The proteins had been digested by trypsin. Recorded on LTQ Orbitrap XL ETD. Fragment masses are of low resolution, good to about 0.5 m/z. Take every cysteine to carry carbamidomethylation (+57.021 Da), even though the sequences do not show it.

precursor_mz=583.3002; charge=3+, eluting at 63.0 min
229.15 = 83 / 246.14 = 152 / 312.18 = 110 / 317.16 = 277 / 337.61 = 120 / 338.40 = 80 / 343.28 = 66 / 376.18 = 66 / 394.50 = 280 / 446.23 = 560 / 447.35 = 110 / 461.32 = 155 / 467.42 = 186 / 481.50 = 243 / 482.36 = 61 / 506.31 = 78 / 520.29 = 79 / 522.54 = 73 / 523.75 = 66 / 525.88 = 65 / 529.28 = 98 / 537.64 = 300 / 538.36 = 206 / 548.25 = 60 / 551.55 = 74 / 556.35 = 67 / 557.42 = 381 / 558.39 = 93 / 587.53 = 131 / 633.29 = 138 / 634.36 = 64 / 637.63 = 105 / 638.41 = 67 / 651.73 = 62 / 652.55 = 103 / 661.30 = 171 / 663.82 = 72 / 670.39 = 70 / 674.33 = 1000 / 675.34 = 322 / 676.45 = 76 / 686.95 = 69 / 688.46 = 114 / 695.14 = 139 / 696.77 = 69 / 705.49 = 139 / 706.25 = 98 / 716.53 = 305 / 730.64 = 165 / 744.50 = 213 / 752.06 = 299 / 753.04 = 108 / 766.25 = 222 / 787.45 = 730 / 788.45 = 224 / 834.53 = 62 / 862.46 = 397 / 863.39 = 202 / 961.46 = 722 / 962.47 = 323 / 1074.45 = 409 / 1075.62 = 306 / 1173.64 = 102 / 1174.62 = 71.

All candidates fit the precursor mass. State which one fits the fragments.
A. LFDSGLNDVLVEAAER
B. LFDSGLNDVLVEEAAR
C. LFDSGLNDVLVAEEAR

LFDSGLNDVLVEEAAR, listed as B. For the b and y ions, the match counts are 15 for A, 17 for B and 15 for C.

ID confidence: 99%
Peak annotations: 246.14: y2, 317.16: y3, 446.23: y4, 674.33: y6, 337.61: y6^2+, 787.45: y7, 394.50: y7^2+, 686.95: y13^2+, 744.50: y14^2+, 376.18: b3, 520.29: b5, 633.29: b6, 862.46: b8, 961.46: b9, 481.50: b9^2+, 1074.45: b10, 537.64: b10^2+, 1173.64: b11, 587.53: b11^2+, 651.73: b12^2+, 716.53: b13^2+, 752.06: b14^2+, 229.15: y2-17, 447.35: y4 13C, 675.34: y6 13C, 788.45: y7 13C, 863.39: b8 13C, 962.47: b9 13C, 1075.62: b10 13C, 1174.62: b11 13C